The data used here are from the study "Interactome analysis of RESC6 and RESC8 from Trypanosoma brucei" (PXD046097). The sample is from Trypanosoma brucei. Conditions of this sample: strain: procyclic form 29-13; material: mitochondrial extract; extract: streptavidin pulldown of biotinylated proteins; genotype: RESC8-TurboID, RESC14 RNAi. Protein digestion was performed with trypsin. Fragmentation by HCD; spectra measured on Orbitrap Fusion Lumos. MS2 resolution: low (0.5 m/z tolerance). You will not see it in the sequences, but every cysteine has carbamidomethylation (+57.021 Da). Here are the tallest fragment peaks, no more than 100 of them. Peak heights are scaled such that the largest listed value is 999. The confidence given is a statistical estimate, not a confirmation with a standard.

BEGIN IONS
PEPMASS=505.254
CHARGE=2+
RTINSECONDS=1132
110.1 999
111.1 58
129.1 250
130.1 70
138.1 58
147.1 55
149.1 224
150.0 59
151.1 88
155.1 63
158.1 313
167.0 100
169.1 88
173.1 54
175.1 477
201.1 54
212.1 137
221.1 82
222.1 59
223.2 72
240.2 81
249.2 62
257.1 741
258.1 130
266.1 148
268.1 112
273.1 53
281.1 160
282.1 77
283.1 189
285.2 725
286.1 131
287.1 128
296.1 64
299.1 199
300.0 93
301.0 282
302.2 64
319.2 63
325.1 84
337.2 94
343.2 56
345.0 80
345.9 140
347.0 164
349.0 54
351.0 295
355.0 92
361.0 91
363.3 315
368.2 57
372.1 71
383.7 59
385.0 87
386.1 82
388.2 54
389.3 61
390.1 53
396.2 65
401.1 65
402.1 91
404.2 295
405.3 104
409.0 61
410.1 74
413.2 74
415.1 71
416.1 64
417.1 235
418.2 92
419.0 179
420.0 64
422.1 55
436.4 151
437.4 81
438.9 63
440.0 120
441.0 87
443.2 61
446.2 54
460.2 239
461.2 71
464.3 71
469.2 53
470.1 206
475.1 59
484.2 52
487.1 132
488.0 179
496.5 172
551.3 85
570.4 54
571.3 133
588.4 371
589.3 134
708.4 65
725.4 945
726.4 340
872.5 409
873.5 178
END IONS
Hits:
- HFHQAVDR - confident
PTMs: none; Molecular formula: C44H64N16O12; Calculated monoisotopic mass: 1008.4890 Da; Intensity explained: 41%; Backbone bonds with an ion: 6 of 7; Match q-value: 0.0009; Protein match: Mitochondrial ATP-dependent zinc metallopeptidase, putative (Tb04.2H8.240, Q584A7); Protein positions: 502-509; Protein's organism: Trypanosoma brucei; Residues the ladder does not order: V6-D7
Interpreted peaks: {"158.1": "y1-NH3", "175.1": "y1", "257.1": "a2", "273.1": "y2-NH3", "285.2": "b2", "363.3": "y6++", "389.3": "y3", "404.2": "b3-H2O", "405.3": "b3-H2O 13C", "460.2": "y4", "461.2": "y4 13C", "496.5": "precursor-H2O++", "570.4": "y5-H2O", "571.3": "y5-NH3", "588.4": "y5", "589.3": "y5 13C", "708.4": "y6-NH3", "725.4": "y6", "726.4": "y6 13C", "872.5": "y7", "873.5": "y7 13C"}